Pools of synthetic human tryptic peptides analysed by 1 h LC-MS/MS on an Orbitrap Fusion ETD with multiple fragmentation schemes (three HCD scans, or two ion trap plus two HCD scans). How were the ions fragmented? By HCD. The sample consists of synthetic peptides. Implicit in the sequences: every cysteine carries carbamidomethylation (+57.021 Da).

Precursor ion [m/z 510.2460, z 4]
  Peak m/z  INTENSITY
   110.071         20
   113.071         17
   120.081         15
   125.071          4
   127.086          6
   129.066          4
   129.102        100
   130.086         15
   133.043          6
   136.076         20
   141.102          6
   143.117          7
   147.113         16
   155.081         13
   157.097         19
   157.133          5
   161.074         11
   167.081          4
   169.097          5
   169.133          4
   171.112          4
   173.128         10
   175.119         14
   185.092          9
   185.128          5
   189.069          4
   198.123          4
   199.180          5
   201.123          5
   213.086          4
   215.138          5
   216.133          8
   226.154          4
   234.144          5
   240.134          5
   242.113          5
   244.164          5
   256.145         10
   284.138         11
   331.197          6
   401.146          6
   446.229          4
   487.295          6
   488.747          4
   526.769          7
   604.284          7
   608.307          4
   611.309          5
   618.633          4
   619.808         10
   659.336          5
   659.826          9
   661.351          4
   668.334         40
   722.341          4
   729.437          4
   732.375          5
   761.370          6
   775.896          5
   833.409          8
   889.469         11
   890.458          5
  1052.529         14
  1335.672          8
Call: SPGMDSKPWYCNKRPSK (0.99)
Elemental formula: C88H136N26O26S2
Calculated monoisotopic mass: 2036.9561 Da
Bond coverage: 14 of 16
Measured neutral mass: 2036.955 Da
Residues the ladder does not order: S1-P2, N12-K13
Fragment ions: y1-H2O at 129.102 | y1-NH3 at 130.086 | imm(C(cam)) at 133.043 | imm(Y) at 136.076 | y1 at 147.113 | a2 at 157.097 | b2-H2O at 167.081 | b2 at 185.092 | y2-H2O at 216.133 | y2 at 234.144 | b3 at 242.113 | y3 at 331.197 | int. PGMD at 401.146 | y4 at 487.295 | y8++ at 526.769 | y15+++ at 618.633 | y9++ at 619.808 | y10-H2O++ at 659.336 | y10-NH3++ at 659.826 | y10++ at 668.334 | y6 at 729.437 | y11++ at 732.375 | y12++ at 775.896 | y13++ at 833.409 | y7 at 889.469 | y8 at 1052.529 | y10 at 1335.672